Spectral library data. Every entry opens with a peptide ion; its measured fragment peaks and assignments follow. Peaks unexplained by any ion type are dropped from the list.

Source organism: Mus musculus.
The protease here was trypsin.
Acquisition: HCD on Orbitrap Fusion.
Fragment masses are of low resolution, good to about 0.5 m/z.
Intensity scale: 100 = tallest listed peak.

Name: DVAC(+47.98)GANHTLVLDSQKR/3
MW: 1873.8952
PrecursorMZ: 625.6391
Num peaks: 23
175.11 24 y1
187.14 100 a2
197.17 13 b2-H2O
215.14 39 b2
268.17 9 b3-H2O
286.14 14 b3
303.19 12 y2
317.22 7 y5++
373.79 14 y6++
423.26 16 y7++
431.22 15 y3
518.39 20 y4
530.57 17 y9++
565.43 13 b11++
633.39 31 y5
720.08 47 y13++
746.50 23 y6
795.56 44 y14++
831.12 37 y15++
845.51 21 y7
917.24 8 b9
958.55 12 y8
1059.67 11 y9
How sure: 90%